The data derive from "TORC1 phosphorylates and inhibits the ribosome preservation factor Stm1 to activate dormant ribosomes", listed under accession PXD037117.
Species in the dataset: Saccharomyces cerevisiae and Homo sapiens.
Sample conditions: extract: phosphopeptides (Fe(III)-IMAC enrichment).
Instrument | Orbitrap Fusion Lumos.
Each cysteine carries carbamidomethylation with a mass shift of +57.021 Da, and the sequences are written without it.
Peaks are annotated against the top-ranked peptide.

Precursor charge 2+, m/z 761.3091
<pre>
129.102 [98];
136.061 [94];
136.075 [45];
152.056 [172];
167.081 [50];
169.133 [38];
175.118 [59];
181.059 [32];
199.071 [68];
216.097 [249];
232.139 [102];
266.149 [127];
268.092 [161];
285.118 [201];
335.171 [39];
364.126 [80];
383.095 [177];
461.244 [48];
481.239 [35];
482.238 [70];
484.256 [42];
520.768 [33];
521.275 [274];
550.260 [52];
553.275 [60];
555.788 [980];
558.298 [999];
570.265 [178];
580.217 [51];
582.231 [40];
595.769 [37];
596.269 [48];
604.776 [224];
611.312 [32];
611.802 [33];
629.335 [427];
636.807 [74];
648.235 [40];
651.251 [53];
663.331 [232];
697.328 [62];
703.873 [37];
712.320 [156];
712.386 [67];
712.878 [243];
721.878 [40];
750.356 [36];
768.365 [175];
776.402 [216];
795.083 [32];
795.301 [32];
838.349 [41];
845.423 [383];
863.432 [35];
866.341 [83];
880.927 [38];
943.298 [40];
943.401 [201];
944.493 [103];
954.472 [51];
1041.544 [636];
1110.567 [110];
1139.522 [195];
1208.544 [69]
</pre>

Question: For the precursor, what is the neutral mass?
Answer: (m/z − 1.00728) × 2 = 1520.604 Da.

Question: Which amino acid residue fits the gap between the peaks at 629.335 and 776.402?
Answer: A residue mass of 147.068, that of phenylalanine (F), matches the observed gap of 147.067.

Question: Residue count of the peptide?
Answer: The peptide has 13 residues.

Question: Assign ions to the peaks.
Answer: y1 at 175.118, y2 at 232.139, y4 at 461.244, y5 at 558.298, y6 at 629.335, y7 at 776.402, y8 at 943.401, y10 at 1139.522, y10 2+ at 570.265, b2 at 216.097, b3 at 383.095, y8-H3PO4 at 845.423, y9-H3PO4 at 944.493, y10-H3PO4 at 1041.544, y10-H3PO4 2+ at 521.275, y11-H3PO4 at 1208.544, y11-H3PO4 2+ at 604.776, b2-NH3 at 199.071, b3-H3PO4 at 285.118, b5-H3PO4 at 481.239, b6-H3PO4 at 648.235, b7-H3PO4 at 795.301, b8-H3PO4 at 866.341, p-H3PO4 2+ at 712.320, S[Phospho]PV internal at 364.126, PVS[Phospho]FA internal at 582.231

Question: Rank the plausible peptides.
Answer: SQS[Phospho]PVS[Phospho]FAPTQGR
Confidence: firm